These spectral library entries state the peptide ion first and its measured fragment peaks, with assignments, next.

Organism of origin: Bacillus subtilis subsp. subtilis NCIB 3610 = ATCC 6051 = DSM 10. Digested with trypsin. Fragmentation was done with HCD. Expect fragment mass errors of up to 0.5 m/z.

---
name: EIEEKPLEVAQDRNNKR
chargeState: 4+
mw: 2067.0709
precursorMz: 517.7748
x: [201.14, 211.23, 215.15, 216.16, 225.16, 226.16, 231.12, 240.15, 241.15, 243.11, 244.19, 258.12, 259.10, 334.67, 340.25, 344.41, 354.16, 355.10, 367.78, 369.17, 372.16, 401.97, 404.75, 420.20, 448.57, 452.67, 457.39, 466.12, 468.26, 469.34, 474.25, 475.17, 480.96, 483.19, 484.15, 486.19, 492.63, 493.60, 500.17, 501.51, 523.66, 542.08, 542.96, 551.15, 560.69, 566.95, 579.24, 591.79, 597.75, 603.68, 606.71, 609.62, 615.62, 647.31, 672.25, 690.56, 703.24, 708.27, 711.91, 720.79, 784.94, 821.35, 827.32, 950.40]
rel: [2, 3, 19, 3, 6, 3, 2, 11, 4, 4, 2, 2, 3, 2, 6, 10, 4, 3, 3, 3, 2, 4, 4, 2, 3, 2, 3, 17, 5, 2, 3, 3, 12, 2, 3, 2, 4, 2, 5, 44, 13, 2, 3, 44, 6, 2, 3, 3, 17, 47, 10, 9, 31, 2, 15, 3, 2, 5, 15, 100, 6, 3, 2, 2]
ion: [null, null, "a(2)", null, "b(2)-H2O", null, null, null, null, "b(2)", null, null, null, null, null, "y(5)++", "b(3)-H2O", null, null, null, "b(3)", null, null, null, null, null, null, "y(7)++", null, null, null, null, "y(12)+++", "b(4)-H2O", null, null, null, null, null, "y(8)++", "y(13)+++", null, null, "y(9)++", null, null, null, null, null, null, "y(10)-H2O++ or y(10)-NH3++", "y(15)+++", "y(10)++", null, "y(11)++", null, null, null, null, "y(12)++", null, null, null, null]
Confidence: firm, 99%